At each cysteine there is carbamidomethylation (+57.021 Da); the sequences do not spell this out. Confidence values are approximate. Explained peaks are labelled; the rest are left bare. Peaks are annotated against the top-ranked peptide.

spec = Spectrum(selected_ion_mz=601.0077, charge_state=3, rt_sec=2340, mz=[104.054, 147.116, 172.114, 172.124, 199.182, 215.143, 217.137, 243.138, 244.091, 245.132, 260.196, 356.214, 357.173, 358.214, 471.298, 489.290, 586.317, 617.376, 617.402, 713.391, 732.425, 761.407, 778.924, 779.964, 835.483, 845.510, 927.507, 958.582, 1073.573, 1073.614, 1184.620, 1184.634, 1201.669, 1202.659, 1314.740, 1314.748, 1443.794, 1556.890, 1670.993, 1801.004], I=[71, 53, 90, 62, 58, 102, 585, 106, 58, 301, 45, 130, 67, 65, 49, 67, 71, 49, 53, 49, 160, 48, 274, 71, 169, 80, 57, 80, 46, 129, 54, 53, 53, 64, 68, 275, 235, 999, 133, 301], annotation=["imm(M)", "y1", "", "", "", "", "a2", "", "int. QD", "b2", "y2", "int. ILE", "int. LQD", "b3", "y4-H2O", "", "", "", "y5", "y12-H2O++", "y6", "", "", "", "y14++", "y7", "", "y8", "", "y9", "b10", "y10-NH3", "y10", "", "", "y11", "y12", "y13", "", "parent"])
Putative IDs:
1. MILELQDLLDKTQIK (0.99)
Modifications: none; Formula: C80H141N19O25S; Calculated mass: 1800.0067 Da; Precursor mass error: -3.0 ppm; Explained intensity: 75%; Bonds covered: 12 of 14; Precursor neutral mass: 1800.001 Da; Residues the ladder does not order: K11-Q13

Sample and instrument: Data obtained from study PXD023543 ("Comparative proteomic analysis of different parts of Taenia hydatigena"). Biological source: Taenia hydatigena. The study compares the proteomes of two parts of the larval cyst (Cysticercus tenuicollis) of the canine tapeworm Taenia hydatigena: the scolex (CS) and the cyst without the scolex (CWS). The cysts were collected from the mesentery of slaughtered sheep and profiled by label-free LC-MS/MS, with selected proteins validated by Western blotting. The proteins had been digested by trypsin. These spectra were measured on TripleTOF 5600.